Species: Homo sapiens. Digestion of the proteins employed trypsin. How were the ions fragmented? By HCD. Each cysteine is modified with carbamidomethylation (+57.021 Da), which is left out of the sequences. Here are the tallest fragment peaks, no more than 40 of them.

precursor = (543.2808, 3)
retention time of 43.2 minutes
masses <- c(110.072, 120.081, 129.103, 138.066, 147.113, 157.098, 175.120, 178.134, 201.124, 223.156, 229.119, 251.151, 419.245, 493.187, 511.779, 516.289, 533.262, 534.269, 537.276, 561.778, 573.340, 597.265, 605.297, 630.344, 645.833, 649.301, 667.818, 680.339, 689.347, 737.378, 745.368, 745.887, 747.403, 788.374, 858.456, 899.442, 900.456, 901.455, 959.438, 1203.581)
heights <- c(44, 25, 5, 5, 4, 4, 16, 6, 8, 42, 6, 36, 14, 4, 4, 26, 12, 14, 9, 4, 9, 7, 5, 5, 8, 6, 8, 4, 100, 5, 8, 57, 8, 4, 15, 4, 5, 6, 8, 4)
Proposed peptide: HLSSGDLLRDN[Deamidated]MLR
How sure: firm
Modified residues: deamidation on N11
Molecular formula: C67H114N22O23S
Backbone bonds with an ion: 8 of 13
Protein: GTP:AMP phosphotransferase AK3, mitochondrial (AK3, Q9UIJ7)
Position in protein: 35-48
Taxon: Homo sapiens
Precursor neutral mass: 1626.821 Da
Fragment annotation: 110.072 [immonium H], 175.120 [y1], 201.124 [LS internal], 223.156 [a2], 229.119 [DL internal], 251.151 [b2], 419.245 [y3], 516.289 [y8++], 534.269 [y4], 537.276 [parent-H2O+++], 597.265 [b6], 605.297 [b11++], 645.833 [y11++], 649.301 [y5], 680.339 [y12-H2O++], 689.347 [y12++], 737.378 [y13-NH3++], 745.887 [y13++], 788.374 [y6-NH3], 901.455 [y7-NH3]